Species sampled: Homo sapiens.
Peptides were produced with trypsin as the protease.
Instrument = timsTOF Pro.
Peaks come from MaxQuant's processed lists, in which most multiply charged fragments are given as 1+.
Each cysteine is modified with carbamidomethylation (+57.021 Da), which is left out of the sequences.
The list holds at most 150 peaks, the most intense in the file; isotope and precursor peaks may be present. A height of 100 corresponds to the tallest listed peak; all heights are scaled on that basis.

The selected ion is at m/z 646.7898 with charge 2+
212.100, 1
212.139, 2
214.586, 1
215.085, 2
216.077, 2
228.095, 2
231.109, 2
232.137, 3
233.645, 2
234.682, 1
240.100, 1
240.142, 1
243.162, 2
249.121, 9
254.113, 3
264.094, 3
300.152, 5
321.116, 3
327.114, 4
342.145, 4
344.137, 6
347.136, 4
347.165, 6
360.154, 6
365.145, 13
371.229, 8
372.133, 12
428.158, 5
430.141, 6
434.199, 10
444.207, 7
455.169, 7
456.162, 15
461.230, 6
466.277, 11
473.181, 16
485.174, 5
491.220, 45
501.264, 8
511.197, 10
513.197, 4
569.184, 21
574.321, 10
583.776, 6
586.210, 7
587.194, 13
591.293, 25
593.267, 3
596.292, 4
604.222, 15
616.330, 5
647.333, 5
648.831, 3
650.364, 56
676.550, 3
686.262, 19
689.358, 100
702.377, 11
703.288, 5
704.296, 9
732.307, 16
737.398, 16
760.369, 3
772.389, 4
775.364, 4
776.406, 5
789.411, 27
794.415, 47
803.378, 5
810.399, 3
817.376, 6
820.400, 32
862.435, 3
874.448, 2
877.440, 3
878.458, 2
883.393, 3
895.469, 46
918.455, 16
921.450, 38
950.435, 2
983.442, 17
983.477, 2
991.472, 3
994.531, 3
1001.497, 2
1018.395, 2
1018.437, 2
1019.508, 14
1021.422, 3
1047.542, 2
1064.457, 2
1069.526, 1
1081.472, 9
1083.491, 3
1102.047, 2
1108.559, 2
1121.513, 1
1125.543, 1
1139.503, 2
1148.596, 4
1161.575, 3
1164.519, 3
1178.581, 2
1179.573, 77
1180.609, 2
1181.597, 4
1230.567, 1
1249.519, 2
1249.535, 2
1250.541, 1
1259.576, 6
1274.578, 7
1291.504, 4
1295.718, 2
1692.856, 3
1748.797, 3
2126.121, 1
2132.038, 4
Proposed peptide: [+26.0157]-QGCTMVVGSDGR (0.80); other (0.20)
Neutral mass: 1291.565 Da
Peak identities: 689.36 y7; 491.22 y5; 921.45 y9; 820.40 y8; 686.26 b6-NH3; 473.18 b4; 604.22 b5; 456.16 b4-NH3; 587.19 b5-NH3; 372.13 b3; 434.20 y4; 1081.47 y10; 455.17 b4-H2O; 586.21 b5-H2O; 461.23 y9(2+); 347.17 y3; 344.14 a3; 703.29 b6; 803.38 y8-NH3; 232.14 y2; 1064.46 y10-NH3; 212.10 b2